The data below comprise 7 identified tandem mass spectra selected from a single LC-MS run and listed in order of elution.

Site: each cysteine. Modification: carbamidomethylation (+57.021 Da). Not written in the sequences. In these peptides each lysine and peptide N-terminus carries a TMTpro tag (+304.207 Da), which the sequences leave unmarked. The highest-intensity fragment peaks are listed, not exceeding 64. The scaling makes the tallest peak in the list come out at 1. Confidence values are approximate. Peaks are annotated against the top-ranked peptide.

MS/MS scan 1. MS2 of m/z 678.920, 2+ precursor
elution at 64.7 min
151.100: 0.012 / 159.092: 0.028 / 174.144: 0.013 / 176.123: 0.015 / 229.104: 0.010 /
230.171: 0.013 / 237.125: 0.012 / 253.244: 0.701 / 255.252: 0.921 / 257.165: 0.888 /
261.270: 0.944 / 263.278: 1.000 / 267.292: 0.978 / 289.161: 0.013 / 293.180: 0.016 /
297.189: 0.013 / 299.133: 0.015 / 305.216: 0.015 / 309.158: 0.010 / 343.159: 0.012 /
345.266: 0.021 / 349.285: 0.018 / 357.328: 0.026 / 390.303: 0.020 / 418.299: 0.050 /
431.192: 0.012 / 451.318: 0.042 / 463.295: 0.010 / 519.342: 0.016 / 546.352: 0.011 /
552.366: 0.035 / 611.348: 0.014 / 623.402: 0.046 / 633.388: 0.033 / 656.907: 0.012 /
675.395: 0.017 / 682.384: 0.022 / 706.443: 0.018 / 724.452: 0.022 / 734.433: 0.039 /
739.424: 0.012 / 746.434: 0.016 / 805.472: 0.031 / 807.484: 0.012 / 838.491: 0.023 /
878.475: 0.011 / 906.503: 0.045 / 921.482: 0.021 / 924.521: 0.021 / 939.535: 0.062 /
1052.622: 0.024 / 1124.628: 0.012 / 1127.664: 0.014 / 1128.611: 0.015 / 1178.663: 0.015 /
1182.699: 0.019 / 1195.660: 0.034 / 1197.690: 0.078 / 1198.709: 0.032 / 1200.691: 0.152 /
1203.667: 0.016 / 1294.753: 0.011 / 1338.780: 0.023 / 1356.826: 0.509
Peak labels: 1356.83 [parent] | 939.54 [y6] | 418.30 [b1] | 623.40 [y3] | 451.32 [y1] | 734.43 [b4] | 552.37 [y2] | 633.39 [b3] | 805.47 [b5] | 838.49 [y5] | 724.45 [y4] | 390.30 [a1] | 706.44 [y4-H2O] | 519.34 [b2]
Rank 1: LTNTATK
Probability correct: 90%
Close rivals: none
Modifications: only the fixed ones
Neutral mass: 1355.825 Da

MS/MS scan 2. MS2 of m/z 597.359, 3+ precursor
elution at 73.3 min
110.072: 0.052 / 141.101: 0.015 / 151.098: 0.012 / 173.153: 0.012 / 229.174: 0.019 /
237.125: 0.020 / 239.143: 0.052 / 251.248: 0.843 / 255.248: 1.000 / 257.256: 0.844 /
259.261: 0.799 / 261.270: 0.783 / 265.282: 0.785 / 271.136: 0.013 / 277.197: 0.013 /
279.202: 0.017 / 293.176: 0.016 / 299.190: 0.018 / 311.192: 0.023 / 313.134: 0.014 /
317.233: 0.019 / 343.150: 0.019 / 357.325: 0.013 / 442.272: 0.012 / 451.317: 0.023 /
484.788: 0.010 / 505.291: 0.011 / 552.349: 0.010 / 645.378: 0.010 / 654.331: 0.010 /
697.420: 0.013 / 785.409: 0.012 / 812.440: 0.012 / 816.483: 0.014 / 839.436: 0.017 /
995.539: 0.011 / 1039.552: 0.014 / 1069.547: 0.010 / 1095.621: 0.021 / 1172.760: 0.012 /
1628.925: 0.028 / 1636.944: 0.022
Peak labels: 451.32 [y1] | 1095.62 [b4]
Rank 1: KDDQMLK
Probability correct: 90%
Close rivals: none
Modifications: only the fixed ones
Neutral mass: 1789.055 Da

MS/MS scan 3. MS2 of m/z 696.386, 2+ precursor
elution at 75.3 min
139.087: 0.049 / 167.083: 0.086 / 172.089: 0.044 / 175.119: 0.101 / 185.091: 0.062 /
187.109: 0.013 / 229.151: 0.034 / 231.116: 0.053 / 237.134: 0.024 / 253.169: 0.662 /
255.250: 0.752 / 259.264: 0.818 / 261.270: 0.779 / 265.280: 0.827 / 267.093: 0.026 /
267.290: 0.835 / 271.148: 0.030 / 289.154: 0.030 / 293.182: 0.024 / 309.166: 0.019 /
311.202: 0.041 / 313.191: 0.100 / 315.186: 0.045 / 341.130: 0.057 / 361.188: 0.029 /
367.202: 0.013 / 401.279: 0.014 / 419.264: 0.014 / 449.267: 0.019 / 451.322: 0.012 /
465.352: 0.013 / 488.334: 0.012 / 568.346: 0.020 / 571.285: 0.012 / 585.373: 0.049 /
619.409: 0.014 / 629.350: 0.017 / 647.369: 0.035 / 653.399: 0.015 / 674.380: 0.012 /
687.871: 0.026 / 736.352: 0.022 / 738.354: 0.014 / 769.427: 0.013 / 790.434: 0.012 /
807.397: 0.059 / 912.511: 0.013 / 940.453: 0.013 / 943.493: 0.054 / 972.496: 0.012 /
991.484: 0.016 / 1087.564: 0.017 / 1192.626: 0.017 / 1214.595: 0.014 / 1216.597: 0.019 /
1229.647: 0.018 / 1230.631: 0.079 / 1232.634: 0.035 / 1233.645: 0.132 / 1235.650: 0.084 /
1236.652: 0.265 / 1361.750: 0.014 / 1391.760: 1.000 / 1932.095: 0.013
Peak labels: 1391.76 [parent] | 175.12 [y1] | 807.40 [b5] | 943.49 [y8] | 585.37 [y5] | 647.37 [b4] | 687.87 [parent-NH3++] | 568.35 [y5-NH3] | 449.27 [b2] | 991.48 [b7]
Rank 1: GSPTCPSLLR
Probability correct: 90%
Close rivals: none
Modifications: only the fixed ones
Neutral mass: 1390.757 Da

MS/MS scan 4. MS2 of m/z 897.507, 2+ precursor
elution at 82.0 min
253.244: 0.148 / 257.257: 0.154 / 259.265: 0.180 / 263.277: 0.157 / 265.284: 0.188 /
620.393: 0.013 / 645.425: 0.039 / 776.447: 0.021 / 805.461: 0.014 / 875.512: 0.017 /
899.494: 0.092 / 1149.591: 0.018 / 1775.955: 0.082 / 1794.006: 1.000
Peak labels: 1794.01 [parent] | 645.43 [y3] | 776.45 [b4] | 1149.59 [b7] | 875.51 [b5] | 805.46 [y4] | 620.39 [a3]
Rank 1: TEIQVNCPPK
Probability correct: 90%
Close rivals: none
Modifications: only the fixed ones
Neutral mass: 1792.999 Da

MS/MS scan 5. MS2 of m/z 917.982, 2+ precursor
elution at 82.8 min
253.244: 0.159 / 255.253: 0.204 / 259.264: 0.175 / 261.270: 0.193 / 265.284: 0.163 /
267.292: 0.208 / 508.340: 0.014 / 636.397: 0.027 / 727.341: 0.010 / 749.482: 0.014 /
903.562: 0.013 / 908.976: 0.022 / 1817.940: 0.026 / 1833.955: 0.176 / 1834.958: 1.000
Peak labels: 1834.96 [parent] | 636.40 [y3] | 908.98 [parent-H2O++] | 749.48 [y4] | 508.34 [y2] | 727.34 [b3]
Rank 1: FCDNSSAIQGK
Probability correct: 90%
Close rivals: none
Modifications: only the fixed ones
Neutral mass: 1833.949 Da

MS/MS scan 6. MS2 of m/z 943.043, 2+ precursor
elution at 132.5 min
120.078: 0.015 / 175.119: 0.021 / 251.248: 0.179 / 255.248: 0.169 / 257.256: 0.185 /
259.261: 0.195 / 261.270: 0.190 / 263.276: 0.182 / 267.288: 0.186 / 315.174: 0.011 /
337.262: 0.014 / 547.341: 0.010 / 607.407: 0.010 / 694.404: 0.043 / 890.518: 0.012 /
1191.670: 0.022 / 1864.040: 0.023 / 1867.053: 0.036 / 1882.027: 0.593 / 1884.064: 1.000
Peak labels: 694.40 [b3] | 1191.67 [y8] | 120.08 [immonium F] | 890.52 [b5] | 547.34 [b2] | 607.41 [y3]
Rank 1: ELFPVQMEGVK
Probability correct: 90%
Close rivals: none
Modifications: only the fixed ones
Neutral mass: 1884.071 Da

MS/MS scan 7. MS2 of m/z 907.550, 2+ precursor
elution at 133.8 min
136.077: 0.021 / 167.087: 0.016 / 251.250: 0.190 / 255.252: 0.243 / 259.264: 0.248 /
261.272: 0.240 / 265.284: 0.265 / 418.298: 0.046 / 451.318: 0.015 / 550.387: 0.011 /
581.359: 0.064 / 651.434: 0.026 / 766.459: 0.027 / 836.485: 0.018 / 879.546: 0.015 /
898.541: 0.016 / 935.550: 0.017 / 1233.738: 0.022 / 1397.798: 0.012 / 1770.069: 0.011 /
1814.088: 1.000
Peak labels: 1814.09 [parent] | 581.36 [b2] | 418.30 [b1] | 766.46 [y4] | 651.43 [y3] | 1233.74 [y9] | 136.08 [immonium Y] | 836.49 [b5] | 935.55 [b6] | 898.54 [parent-H2O++] | 879.55 [y5] | 451.32 [y1] | 550.39 [y2]
Rank 1: LYPSAVLDTVK
Probability correct: 90%
Close rivals: none
Modifications: only the fixed ones
Neutral mass: 1813.085 Da

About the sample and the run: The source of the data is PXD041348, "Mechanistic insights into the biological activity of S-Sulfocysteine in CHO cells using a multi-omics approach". Sample species: Cricetulus griseus. Conditions of this sample: run type: fraction series; strain: CHO-K1 GS; material: cells; extract: tryptic peptides, high pH reversed-phase fraction; fraction: fraction 3. Digestion: trypsin. MS used: timsTOF Pro.